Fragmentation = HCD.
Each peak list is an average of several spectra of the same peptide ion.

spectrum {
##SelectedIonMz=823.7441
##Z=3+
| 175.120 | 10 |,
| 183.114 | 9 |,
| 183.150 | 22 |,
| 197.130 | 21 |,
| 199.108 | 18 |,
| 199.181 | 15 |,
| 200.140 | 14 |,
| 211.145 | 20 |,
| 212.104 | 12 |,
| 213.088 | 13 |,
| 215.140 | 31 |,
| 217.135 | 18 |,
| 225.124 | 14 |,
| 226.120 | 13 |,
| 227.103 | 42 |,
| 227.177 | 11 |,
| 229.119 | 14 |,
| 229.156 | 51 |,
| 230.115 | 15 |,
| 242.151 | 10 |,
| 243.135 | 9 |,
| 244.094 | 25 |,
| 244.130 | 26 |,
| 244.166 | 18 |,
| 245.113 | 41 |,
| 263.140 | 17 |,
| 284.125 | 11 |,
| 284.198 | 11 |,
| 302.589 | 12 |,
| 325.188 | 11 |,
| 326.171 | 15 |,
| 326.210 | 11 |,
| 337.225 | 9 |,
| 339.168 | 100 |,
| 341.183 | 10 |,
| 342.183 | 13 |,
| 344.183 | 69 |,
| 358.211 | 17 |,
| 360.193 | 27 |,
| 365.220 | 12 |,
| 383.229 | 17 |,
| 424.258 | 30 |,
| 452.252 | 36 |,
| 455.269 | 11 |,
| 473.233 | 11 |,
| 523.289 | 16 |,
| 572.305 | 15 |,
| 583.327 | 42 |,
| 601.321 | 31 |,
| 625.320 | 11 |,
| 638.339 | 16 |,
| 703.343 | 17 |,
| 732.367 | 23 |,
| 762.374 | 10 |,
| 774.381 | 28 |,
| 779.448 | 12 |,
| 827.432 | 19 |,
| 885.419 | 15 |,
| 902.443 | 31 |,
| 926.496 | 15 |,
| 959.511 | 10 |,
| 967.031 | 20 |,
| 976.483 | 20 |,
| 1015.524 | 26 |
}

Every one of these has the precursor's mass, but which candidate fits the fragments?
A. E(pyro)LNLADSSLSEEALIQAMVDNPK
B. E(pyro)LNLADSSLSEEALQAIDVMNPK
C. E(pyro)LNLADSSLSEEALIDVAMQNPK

A, sequence E(pyro)LNLADSSLSEEALIQAMVDNPK. The b and y ion matches total 12 for A, 9 for B and 9 for C.

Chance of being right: 99%
Explained peaks: a2 at 197.130 | b2 at 225.124 | y2 at 244.166 | b3 at 339.168 | y3-NH3 at 341.183 | y3 at 358.211 | a4 at 424.258 | b4 at 452.252 | y4 at 473.233 | b5 at 523.289 | y5 at 572.305 | y6 at 703.343 | y7 at 774.381 | y8-NH3 at 885.419 | y8 at 902.443 | y9 at 1015.524